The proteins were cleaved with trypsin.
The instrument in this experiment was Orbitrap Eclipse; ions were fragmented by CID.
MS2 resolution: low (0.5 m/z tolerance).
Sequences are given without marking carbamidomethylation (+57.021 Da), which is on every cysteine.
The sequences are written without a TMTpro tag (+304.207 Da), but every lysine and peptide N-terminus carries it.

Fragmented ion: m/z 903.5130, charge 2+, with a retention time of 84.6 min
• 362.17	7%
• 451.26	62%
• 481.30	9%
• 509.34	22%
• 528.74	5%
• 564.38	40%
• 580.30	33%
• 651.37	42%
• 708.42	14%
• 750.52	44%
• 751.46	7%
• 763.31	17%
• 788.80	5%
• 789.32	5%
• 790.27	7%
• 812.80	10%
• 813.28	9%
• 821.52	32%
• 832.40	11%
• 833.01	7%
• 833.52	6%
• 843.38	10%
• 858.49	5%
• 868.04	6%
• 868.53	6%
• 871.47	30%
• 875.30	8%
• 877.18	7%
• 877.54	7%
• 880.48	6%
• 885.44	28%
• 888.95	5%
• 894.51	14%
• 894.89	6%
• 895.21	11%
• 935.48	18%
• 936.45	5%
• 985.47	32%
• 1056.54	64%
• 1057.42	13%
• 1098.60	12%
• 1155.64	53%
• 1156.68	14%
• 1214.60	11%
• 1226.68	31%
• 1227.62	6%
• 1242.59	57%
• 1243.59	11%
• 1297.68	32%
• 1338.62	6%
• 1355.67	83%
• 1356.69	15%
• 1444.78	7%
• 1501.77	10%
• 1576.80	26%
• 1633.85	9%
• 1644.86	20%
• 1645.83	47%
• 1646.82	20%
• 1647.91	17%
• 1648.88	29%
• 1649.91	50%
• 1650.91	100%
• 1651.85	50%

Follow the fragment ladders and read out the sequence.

Precursor at m/z 903.5130 and 2+, hence neutral mass 1805.011 Da.

y ions, from the C-terminus, starting at water plus a proton (19.018):
y1 451.26: +432.24 = K(+304.21)
y2 564.38: +113.12 = L/I
y3 750.52: +186.14 = W
y4 821.52: +71.00 = A
y5 935.48: +113.96 = N
y6 1098.60: +163.12 = Y
y7 1155.64: +57.04 = G
y8 1226.68: +71.04 = A
y9 1297.68: +71.00 = A
y10 1444.78: +147.10 = F
Mass difference, last y ion to MH+: 361.24 = G with the terminal +304.21

Reading from the N-terminal end, the b series starts at a proton (1.007):
b1 362.17: +361.16 = G with the terminal +304.21
b2 509.34: +147.17 = F
b3 580.30: +70.96 = A
b4 651.37: +71.07 = A
b5 708.42: +57.05 = G
b6 871.47: +163.05 = Y
b7 985.47: +114.00 = N
b8 1056.54: +71.07 = A
b9 1242.59: +186.05 = W
b10 1355.67: +113.08 = L/I
Step from the final b ion to the whole peptide (MH+ - H2O): 432.34 = K(+304.21)

Spectrum assigned to GFAAGYNAWLK (calc. 1805.012 Da). Caveat: nothing in these steps tells L from I.

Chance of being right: 99%
Fragment ions: b1 362.17, y1 451.26, a2 481.30, b2 509.34, y2 564.38, b3 580.30, b4 651.37, b5 708.42, y3 750.52, y3 iso1 751.46, y4 821.52, b6 871.47, precursor-H2O++ 894.51, y5 935.48, y5 iso1 936.45, b7 985.47, b8 1056.54, b8 iso1 1057.42, y6 1098.60, y7 1155.64, y7 iso1 1156.68, a9 1214.60, y8 1226.68, y8 iso1 1227.62, b9 1242.59, b9 iso1 1243.59, y9 1297.68, b10-NH3 1338.62, b10 1355.67, b10 iso1 1356.69, y10 1444.78